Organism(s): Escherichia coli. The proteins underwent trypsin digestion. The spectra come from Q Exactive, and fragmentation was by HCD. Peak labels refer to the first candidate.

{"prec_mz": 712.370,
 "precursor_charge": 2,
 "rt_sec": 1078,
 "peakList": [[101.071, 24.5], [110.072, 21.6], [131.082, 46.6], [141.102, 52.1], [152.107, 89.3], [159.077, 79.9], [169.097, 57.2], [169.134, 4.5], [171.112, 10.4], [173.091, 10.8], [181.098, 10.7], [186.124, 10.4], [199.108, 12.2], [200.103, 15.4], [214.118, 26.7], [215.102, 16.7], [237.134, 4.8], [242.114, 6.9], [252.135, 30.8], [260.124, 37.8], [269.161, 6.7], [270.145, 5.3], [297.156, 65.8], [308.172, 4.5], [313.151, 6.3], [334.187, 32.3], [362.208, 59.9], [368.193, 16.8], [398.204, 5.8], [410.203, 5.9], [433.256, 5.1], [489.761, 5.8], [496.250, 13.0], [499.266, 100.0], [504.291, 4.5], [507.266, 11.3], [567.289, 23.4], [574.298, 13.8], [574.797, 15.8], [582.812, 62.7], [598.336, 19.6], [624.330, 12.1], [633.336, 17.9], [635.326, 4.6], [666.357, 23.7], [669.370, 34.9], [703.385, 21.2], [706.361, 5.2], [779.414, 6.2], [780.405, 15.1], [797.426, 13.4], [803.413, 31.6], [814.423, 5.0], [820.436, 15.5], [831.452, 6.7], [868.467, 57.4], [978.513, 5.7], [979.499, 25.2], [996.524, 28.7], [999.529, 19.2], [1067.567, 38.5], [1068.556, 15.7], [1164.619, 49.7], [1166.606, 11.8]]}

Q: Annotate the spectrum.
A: y2 (362.208) | y3 (499.266) | y4 (598.336) | y5 (669.370) | y6 (797.426) | y7 (868.467) | y8 (996.524) | y9 (1067.567) | y10 (1164.619) | y10++ (582.812) | y11++ (633.336) | b2 (159.077) | b3 (260.124) | y6-NH3 (780.405) | y8-NH3 (979.499) | y10-NH3++ (574.298) | y11-H2O++ (624.330) | b3-H2O (242.114) | b5-H2O (410.203) | a2 (131.082) | PA-CO internal (141.102) | PA internal (169.097) | AV internal (171.112) | AT internal (173.091) | TP-H2O internal (181.098) | TP internal (199.108) | AQ internal (200.103) | VH internal (237.134) | ATP-H2O internal (252.135) | ATP internal (270.145) | PAQ internal (297.156) | AVH internal (308.172) | HK(cr) internal (334.187) | PAQA internal (368.193) | TPAQ internal (398.204) | VHK(cr) internal (433.256) | PAQAQ internal (496.250) | AVHK(cr) internal (504.291) | PAQAQA internal (567.289) | imm(Q) (101.071) | imm(H) (110.072) | y10-NH3++ isotope (574.797)

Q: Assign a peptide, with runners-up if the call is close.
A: SATPAQAQAVHK(cr)F (prob. 90%)

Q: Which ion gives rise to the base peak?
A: The identity of the m/z 499.266 peak is y3: the last 3 residues (HKF), charge 1+.

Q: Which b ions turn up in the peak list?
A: b2 and b3.

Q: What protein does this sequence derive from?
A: Triosephosphate isomerase (tpiA, P0A860), residues 177 to 189.

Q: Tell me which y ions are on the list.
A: y2, y3, y4, y5, y6, y7, y8, y9, y10 and y11.